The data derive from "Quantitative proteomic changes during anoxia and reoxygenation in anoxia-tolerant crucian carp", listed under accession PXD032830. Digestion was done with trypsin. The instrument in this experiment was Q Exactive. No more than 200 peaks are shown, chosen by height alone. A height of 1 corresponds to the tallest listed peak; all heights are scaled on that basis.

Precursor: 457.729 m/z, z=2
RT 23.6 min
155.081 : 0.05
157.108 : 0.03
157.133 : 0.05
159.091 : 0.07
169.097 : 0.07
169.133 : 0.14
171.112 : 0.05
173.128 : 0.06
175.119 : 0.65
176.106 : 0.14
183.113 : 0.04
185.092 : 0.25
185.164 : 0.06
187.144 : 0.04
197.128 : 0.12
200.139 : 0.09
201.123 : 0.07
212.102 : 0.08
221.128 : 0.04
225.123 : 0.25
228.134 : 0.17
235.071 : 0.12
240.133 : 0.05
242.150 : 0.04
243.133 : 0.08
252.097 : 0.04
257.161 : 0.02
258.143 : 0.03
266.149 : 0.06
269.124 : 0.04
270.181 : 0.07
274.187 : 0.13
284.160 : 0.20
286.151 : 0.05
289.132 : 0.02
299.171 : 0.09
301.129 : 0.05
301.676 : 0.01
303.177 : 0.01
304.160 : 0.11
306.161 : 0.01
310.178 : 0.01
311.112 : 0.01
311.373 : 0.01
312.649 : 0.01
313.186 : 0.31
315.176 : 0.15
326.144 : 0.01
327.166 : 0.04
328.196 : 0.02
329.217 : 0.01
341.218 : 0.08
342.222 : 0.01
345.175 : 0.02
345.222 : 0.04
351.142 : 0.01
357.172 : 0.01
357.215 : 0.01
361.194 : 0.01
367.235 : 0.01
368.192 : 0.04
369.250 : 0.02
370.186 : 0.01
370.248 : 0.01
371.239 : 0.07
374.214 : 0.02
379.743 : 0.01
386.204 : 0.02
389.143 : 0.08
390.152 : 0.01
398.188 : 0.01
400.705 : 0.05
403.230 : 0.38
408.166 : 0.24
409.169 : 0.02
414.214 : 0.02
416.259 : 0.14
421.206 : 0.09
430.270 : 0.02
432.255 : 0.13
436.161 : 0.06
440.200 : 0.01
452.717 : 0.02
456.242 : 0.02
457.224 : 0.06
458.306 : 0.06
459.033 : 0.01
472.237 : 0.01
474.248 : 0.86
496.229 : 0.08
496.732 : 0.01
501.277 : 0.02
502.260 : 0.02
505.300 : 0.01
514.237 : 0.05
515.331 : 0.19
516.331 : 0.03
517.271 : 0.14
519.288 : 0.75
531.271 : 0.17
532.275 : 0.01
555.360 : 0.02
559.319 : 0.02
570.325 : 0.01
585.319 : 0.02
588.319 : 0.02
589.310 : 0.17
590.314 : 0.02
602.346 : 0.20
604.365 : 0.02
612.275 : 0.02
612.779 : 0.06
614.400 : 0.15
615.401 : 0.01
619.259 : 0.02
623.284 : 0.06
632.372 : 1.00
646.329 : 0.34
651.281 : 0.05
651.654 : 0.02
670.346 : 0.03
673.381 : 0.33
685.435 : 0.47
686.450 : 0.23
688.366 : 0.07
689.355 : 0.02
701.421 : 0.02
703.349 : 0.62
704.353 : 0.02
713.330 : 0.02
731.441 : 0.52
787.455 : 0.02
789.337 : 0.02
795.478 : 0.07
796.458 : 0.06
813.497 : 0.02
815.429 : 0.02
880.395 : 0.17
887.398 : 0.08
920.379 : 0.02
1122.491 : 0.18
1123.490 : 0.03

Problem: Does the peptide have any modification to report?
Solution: No, none to report.

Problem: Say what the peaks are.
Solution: 175.12 -> y1+, 304.16 -> y2+, 403.23 -> y3+, 589.31 -> y4+, 646.33 -> y5+, 703.35 -> y6+, 400.71 -> y7++, 212.10 -> b2+, 269.12 -> b3+, 326.14 -> b4+, 157.11 -> y1-H2O+, 286.15 -> y2-H2O+, 386.20 -> y3-NH3+, 252.10 -> b3-NH3+, 301.13 -> int GGW, 159.09 -> W immonium, 590.31 -> y4+ 13C, 704.35 -> y6+ 13C

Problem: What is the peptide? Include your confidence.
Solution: NPGGWVER
Posterior probability: 99%

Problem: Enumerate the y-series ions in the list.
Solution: y1, y2, y3, y4, y5, y6 and y7.

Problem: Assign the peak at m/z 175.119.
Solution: m/z 175.119 is labelled y1+, which refers to the last residue (R), charge 1+.